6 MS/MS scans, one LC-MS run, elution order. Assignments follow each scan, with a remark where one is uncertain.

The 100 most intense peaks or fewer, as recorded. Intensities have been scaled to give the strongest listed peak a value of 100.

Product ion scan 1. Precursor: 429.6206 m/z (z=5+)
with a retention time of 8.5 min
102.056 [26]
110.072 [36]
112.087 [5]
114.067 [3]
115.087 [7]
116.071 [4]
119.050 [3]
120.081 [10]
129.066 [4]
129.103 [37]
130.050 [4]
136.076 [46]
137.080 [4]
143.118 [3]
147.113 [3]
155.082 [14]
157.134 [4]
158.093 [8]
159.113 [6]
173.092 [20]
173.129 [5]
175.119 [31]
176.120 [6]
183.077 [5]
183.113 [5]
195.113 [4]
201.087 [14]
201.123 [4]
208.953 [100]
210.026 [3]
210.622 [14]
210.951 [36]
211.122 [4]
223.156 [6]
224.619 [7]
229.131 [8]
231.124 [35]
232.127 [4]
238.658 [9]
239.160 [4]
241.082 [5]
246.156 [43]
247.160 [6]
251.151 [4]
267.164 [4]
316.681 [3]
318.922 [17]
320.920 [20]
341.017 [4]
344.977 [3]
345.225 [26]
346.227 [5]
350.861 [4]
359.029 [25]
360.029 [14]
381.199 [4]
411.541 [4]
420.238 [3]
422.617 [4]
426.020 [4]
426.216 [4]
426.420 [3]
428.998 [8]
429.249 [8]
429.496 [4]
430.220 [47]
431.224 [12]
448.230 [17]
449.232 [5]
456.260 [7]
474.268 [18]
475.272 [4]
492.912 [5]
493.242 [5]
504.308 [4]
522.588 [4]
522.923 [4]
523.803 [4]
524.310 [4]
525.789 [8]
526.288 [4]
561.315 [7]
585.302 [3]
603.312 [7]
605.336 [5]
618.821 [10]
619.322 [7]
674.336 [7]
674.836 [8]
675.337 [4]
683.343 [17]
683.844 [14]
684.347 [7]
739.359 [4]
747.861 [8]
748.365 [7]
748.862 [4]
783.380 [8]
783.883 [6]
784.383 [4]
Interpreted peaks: 136.076 [imm Y]; 246.156 [y2]; 110.072 [imm H]; 175.119 [y1]; 345.225 [y3]; 102.056 [a1]; 173.092 [a2]; 474.268 [y4]; 448.230 [b4-H2O]; 683.343 [y11++]; 201.087 [b2]; 683.844 [y11++ 13C]; 618.821 [y10++]; 158.093 [y1-NH3]; 229.131 [y2-NH3]; 747.861 [y12++]; 674.836 [y11-H2O++ 13C]; 783.380 [y13++]; 525.789 [y8++]; 561.315 [b5-H2O]; 684.347 [y11++ 13C2]; 603.312 [y5]; 748.365 [y12++ 13C]; 619.322 [y10++ 13C]; 456.260 [y4-H2O]; 674.336 [y11-H2O++]; 224.619 [b4-H2O++]; 783.883 [y13++ 13C]; 247.160 [y2 13C]; 223.156 [internal HI-CO]; 183.077 [b2-H2O]; 112.087 [imm R-NH3]; 346.227 [y3 13C]; 449.232 [b4-H2O 13C]; 426.216 [precursor-NH3^5]; 475.272 [y4 13C]; 526.288 [y8++ 13C]; 251.151 [internal HI]; 137.080 [imm Y 13C]; 522.588 [y13+++]; 381.199 [b7-H2O++]; 748.862 [y12++ 13C2]; 522.923 [y13+++ 13C]; 426.020 [precursor-H2O^5]; 350.861 [y8+++]; 675.337 [y11-H2O++ 13C2]; 784.383 [y13++ 13C2]; 316.681 [b6-H2O++]; 426.420 [precursor-NH3^5 13C]; 585.302 [y5-H2O]
Possible peptides:
* EAKHIAEEADRKYEEVAR: 99%
Monoisotopic mass: 2143.0658 Da | Precursor mass error: +0.4 ppm | Backbone bonds with an ion: 11 of 17

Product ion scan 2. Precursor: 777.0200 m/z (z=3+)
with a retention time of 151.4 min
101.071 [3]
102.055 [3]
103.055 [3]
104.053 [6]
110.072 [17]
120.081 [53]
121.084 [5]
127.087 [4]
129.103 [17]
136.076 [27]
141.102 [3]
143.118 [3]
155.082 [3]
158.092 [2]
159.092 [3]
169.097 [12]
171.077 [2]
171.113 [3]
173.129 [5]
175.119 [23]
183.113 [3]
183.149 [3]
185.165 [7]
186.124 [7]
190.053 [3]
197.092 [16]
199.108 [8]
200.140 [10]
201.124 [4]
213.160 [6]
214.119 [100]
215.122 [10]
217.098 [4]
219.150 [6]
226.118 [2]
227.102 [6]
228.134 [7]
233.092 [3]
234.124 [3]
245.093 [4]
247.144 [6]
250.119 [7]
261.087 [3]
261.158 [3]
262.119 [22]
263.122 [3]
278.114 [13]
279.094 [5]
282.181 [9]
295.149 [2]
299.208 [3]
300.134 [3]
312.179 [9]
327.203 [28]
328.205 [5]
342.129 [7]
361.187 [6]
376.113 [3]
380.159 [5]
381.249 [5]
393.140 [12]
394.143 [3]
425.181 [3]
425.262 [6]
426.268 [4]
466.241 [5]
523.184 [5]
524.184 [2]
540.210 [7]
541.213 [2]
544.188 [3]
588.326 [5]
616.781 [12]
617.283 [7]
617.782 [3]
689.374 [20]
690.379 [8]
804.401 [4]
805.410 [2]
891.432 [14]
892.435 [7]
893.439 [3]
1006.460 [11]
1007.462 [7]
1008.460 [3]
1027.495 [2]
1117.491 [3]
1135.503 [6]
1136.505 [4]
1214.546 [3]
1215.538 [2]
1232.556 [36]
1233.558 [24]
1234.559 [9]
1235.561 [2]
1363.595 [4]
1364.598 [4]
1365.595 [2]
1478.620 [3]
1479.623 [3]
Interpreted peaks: 214.119 [b2]; 120.081 [imm F]; 1232.556 [y10]; 327.203 [b3]; 136.076 [imm Y]; 1233.558 [y10 13C]; 175.119 [y1]; 689.374 [y5]; 110.072 [imm H]; 197.092 [b2-NH3]; 891.432 [y7]; 616.781 [y10++]; 1006.460 [y8]; 200.140 [internal NI-CO]; 215.122 [b2 13C]; 1234.559 [y10 13C2]; 312.179 [y2]; 690.379 [y5 13C]; 199.108 [internal PE-CO]; 892.435 [y7 13C]; 1007.462 [y8 13C]; 617.283 [y10++ 13C]; 185.165 [internal IV-CO]; 228.134 [internal NI]; 342.129 [internal PED]; 186.124 [a2]; 219.150 [internal VF-CO]; 104.053 [imm M]; 227.102 [internal PE]; 425.262 [y3]; 1135.503 [y9]; 247.144 [internal VF]; 213.160 [internal IV]; 588.326 [y4]; 328.205 [b3 13C]; 121.084 [imm F 13C]; 804.401 [y6]; 1363.595 [y11]; 426.268 [y3 13C]; 1364.598 [y11 13C]; 1136.505 [y9 13C]; 1478.620 [y12]; 299.208 [a3]; 544.188 [internal PEDSD]; 617.782 [y10++ 13C2]; 102.055 [imm E]; 893.439 [y7 13C2]; 1008.460 [y8 13C2]; 1214.546 [y10-H2O]; 1117.491 [y9-H2O]; 1479.623 [y12 13C]; 805.410 [y6 13C]; 295.149 [y2-NH3]; 158.092 [y1-NH3]; 1235.561 [y10 13C3]; 1365.595 [y11 13C2]
Possible peptides:
* VNIVFN[Deamidated]YDMPEDSDTYLHR: 98%
Monoisotopic mass: 2328.0369 Da | Precursor mass error: +0.6 ppm | Backbone bonds with an ion: 14 of 18 | Organism: Homo sapiens

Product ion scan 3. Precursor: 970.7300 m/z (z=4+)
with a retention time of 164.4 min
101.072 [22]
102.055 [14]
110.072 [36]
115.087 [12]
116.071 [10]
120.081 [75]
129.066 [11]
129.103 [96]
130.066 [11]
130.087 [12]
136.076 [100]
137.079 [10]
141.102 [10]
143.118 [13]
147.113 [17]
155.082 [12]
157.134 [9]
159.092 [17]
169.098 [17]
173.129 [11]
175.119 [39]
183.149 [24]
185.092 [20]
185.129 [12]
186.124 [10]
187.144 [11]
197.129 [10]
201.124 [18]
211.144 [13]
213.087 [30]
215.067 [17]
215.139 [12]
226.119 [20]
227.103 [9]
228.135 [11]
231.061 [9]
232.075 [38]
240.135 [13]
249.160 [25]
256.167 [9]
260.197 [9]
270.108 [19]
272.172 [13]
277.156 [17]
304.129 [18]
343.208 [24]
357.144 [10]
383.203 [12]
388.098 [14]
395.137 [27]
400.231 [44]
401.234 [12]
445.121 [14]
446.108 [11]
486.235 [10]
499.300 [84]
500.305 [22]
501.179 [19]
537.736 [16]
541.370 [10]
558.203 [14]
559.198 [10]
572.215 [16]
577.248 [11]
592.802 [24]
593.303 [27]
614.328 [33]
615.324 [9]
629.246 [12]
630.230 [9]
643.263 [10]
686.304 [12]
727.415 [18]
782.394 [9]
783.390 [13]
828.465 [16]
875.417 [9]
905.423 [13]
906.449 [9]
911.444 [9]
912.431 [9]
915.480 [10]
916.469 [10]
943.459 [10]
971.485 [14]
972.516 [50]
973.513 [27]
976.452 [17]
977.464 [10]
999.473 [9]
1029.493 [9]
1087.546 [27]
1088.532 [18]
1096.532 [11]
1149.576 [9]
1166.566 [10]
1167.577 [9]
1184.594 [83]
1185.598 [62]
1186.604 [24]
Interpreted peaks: 136.076 [imm Y]; 499.300 [y5]; 1184.594 [y12]; 1185.598 [y12 13C]; 972.516 [y10]; 400.231 [y4]; 175.119 [y1]; 232.075 [b2]; 614.328 [y6]; 395.137 [b3]; 593.303 [y12++ 13C]; 1087.546 [y11]; 973.513 [y10 13C]; 343.208 [y3]; 592.802 [y12++]; 1186.604 [y12 13C2]; 500.305 [y5 13C]; 101.072 [imm Q]; 226.119 [internal GPA]; 270.108 [internal PDG]; 727.415 [y7]; 828.465 [y8]; 102.055 [imm E]; 383.203 [y4-NH3]; 401.234 [y4 13C]; 577.248 [b5-H2O]; 915.480 [y9]; 357.144 [internal PDGS]; 137.079 [imm Y 13C]
Possible peptides:
* AC[Carbamidomethyl]YLSIN[Deamidated]PQKDEALETEKVQYTLPDGSTLDVGPAR: 35%
* AC[Carbamidomethyl]YLSINPQKDEALETEKVQ[Deamidated]YTLPDGSTLDVGPAR: 25%
* AC[Carbamidomethyl]YLSINPQ[Deamidated]KDEALETEKVQYTLPDGSTLDVGPAR: 20%
* AC[Carbamidomethyl]YLSINPQKDEALETEKVQYTLPDGSTLDVGPAR isolated at M+1: 10%
Organism: Homo sapiens

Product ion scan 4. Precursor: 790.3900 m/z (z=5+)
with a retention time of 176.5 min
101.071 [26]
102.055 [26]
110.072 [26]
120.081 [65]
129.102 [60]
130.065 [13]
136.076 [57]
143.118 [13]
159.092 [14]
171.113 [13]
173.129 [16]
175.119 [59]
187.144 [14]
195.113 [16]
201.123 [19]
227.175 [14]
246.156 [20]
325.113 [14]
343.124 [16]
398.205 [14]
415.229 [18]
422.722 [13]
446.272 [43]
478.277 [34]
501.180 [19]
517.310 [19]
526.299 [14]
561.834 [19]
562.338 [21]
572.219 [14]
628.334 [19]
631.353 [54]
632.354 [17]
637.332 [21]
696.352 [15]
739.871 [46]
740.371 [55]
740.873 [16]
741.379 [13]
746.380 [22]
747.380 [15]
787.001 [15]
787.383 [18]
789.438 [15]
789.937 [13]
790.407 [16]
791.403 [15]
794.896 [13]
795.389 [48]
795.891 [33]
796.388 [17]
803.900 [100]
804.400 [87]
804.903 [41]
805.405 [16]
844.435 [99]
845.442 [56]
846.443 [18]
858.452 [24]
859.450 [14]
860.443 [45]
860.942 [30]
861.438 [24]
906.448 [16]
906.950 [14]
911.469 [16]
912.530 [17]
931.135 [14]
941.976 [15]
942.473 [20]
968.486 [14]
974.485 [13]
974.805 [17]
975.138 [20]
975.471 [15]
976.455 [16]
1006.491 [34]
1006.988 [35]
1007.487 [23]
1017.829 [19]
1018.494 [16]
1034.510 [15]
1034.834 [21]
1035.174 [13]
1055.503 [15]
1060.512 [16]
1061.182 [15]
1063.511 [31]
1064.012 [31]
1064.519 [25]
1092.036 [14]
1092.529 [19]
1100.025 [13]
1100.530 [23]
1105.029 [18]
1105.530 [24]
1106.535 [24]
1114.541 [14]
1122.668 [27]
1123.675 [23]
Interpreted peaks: 803.900 [y14++]; 804.400 [y14++ 13C]; 120.081 [imm F]; 175.119 [y1]; 740.371 [y13++ 13C]; 631.353 [y6]; 795.389 [y14-NH3++]; 739.871 [y13++]; 860.443 [y15++]; 446.272 [y4]; 804.903 [y14++ 13C2]; 795.891 [y14-NH3++ 13C]; 860.942 [y15++ 13C]; 102.055 [imm E]; 101.071 [imm Q]; 861.438 [y15++ 13C2]; 746.380 [y7]; 246.156 [y2]; 517.310 [y5]; 632.354 [y6 13C]; 796.388 [y14-NH3++ 13C2]; 740.873 [y13++ 13C2]; 805.405 [y14++ 13C3]; 1060.512 [y27+++]; 747.380 [y7 13C]; 696.352 [y12++]; 741.379 [y13++ 13C3]; 974.485 [y25+++]; 794.896 [y14-H2O++]
Possible peptides:
* LREKLQEEMLQREEAENTLQSFRQDVDNASLAR isolated at M+1: 40%
* LREKLQEEMLQREEAEN[Deamidated]TLQSFRQDVDNASLAR: 20%
* LREKLQEEMLQ[Deamidated]REEAENTLQSFRQDVDNASLAR: 15%
* LREKLQ[Deamidated]EEMLQREEAENTLQSFRQDVDNASLAR: 10%
Organism: Homo sapiens

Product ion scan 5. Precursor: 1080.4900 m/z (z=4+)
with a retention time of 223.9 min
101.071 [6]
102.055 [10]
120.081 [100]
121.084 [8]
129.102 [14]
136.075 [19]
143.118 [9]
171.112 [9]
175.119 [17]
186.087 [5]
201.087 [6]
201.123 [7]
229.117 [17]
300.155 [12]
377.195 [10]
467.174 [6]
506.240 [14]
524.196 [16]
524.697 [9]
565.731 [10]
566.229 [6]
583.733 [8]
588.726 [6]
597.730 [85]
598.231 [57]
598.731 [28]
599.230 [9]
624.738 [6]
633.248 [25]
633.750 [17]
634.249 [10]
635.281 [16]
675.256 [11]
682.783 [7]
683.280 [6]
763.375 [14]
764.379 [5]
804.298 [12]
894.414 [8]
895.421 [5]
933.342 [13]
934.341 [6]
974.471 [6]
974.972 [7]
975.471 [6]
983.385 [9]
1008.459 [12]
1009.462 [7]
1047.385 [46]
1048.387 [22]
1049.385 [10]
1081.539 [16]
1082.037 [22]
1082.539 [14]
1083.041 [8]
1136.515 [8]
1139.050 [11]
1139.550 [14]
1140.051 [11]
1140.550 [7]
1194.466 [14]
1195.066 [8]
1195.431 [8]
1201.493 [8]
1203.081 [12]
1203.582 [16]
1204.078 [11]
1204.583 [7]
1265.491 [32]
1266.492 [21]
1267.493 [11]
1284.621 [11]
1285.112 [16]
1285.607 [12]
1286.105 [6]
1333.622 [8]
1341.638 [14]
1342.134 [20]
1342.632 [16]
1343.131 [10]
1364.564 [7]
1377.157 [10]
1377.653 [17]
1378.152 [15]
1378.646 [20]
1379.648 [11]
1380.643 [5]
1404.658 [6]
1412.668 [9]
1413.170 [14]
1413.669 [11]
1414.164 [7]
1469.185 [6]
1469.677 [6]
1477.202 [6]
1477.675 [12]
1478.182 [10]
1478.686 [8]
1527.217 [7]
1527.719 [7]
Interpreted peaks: 120.081 [imm F]; 1342.134 [y22++ 13C]; 1378.646 [y23++ 13C3]; 136.075 [imm Y]; 175.119 [y1]; 1377.653 [y23++ 13C]; 1342.632 [y22++ 13C2]; 1285.112 [y21++ 13C]; 1203.582 [y20++ 13C]; 635.281 [y5]; 1378.152 [y23++ 13C2]; 1139.550 [y19++ 13C]; 1413.170 [y24++ 13C]; 506.240 [y4]; 763.375 [y6]; 1341.638 [y22++]; 1285.607 [y21++ 13C2]; 1203.081 [y20++]; 1008.459 [y8]; 300.155 [internal AVE]; 1413.669 [y24++ 13C2]; 1204.078 [y20++ 13C2]; 1284.621 [y21++]; 1139.050 [y19++]; 1140.051 [y19++ 13C2]; 1377.157 [y23++]; 102.055 [imm E]; 1343.131 [y22++ 13C3]; 377.195 [y3]; 1412.668 [y24++]; 894.414 [y7]; 1136.515 [y9]; 121.084 [imm F 13C]; 974.972 [y16++ 13C]; 1140.550 [y19++ 13C3]; 1414.164 [y24++ 13C3]; 1009.462 [y8 13C]; 1204.583 [y20++ 13C3]; 1477.202 [y25++]; 101.071 [a1]; 974.471 [y16++]; 1286.105 [y21++ 13C3]; 975.471 [y16++ 13C2]; 895.421 [y7 13C]; 764.379 [y6 13C]
Possible peptides:
* QMREMEEN[Deamidated]FAVEAANYQDTIGRLQDEIQNMKEEMAR: 45%
* Q[Deamidated]MREMEENFAVEAANYQDTIGRLQDEIQNMKEEMAR: 40%
* QMREMEENFAVEAANYQDTIGRLQDEIQNMKEEMAR isolated at M+1: 10%
Organism: Homo sapiens

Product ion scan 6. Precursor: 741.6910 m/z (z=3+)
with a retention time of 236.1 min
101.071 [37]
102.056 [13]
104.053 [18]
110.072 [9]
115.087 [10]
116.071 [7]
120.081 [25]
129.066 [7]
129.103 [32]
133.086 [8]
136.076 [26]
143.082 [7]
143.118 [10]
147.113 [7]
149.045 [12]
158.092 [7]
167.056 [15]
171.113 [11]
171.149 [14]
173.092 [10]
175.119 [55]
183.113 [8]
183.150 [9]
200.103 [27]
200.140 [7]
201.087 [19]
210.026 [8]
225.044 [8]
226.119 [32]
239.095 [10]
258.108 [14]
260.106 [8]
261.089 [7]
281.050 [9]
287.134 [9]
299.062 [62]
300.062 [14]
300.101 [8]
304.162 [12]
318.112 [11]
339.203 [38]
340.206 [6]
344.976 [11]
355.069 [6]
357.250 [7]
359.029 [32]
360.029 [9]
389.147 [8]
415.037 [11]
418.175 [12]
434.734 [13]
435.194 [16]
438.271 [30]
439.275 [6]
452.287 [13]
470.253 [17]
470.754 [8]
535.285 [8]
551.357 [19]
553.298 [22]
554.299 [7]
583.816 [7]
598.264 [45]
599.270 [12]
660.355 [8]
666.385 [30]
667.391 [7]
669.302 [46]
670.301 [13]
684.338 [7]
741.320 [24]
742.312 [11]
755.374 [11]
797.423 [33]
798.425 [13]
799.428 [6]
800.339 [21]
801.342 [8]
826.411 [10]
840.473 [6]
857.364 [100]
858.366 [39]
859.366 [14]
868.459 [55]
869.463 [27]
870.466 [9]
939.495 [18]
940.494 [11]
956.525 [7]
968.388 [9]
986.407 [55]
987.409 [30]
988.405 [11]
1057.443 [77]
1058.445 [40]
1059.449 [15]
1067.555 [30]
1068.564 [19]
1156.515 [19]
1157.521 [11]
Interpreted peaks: 857.364 [y7]; 1057.443 [y9]; 175.119 [y1]; 868.459 [b8]; 986.407 [y8]; 669.302 [y5]; 598.264 [y4]; 1058.445 [y9 13C]; 858.366 [y7 13C]; 339.203 [b3]; 101.071 [imm Q]; 797.423 [b7]; 226.119 [internal PQ]; 987.409 [y8 13C]; 1067.555 [b10]; 666.385 [b6]; 438.271 [internal PQLV]; 869.463 [b8 13C]; 200.103 [internal AQ]; 136.076 [imm Y]; 553.298 [internal PQLVD]; 800.339 [y6]; 201.087 [internal AE]; 1156.515 [y10]; 551.357 [b5]; 1068.564 [b10 13C]; 104.053 [imm M]; 939.495 [b9]; 1059.449 [y9 13C2]; 258.108 [internal AEG]; 859.366 [y7 13C2]; 798.425 [b7 13C]; 102.056 [imm E]; 452.287 [b4]; 670.301 [y5 13C]; 599.270 [y4 13C]; 418.175 [y3-NH3]; 304.162 [y2]; 988.405 [y8 13C2]; 940.494 [b9 13C]; 171.113 [internal VA]; 318.112 [internal DMA]; 1157.521 [y10 13C]; 115.087 [internal AA-CO]; 173.092 [internal AE-CO]; 143.118 [internal VA-CO]; 870.466 [b8 13C2]; 968.388 [y8-H2O]; 287.134 [y2-NH3]; 183.150 [a2]; 260.106 [internal GMA]; 389.147 [internal DMAA]; 801.342 [y6 13C]; 667.391 [b6 13C]; 143.082 [internal AA]; 261.089 [internal ME]; 684.338 [internal PQLVDM]; 158.092 [y1-NH3]; 554.299 [internal PQLVD 13C]; 340.206 [b3 13C]; 439.275 [internal PQLV 13C]; 799.428 [b7 13C2]
Possible peptides:
* LPQLVDMAAQVAEGMAYMER: 99%
Monoisotopic mass: 2222.0534 Da | Precursor mass error: -1.0 ppm | Backbone bonds with an ion: 16 of 19 | Organism: Homo sapiens

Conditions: The sample was taken from Homo sapiens. The study maps proteome changes in primary human peripheral blood mononuclear cells upon inflammatory stimulation and subsequent dexamethasone treatment. This dataset holds the nuclear protein fraction of untreated control cells from three donors, each split into four fractions and measured twice. Recorded for this sample: material: peripheral blood mononuclear cells; treatment: untreated control; extract: nuclear proteins; method: Q Exactive LC-MS/MS. Proteolytic enzyme: trypsin. The experiment used HCD for fragmentation.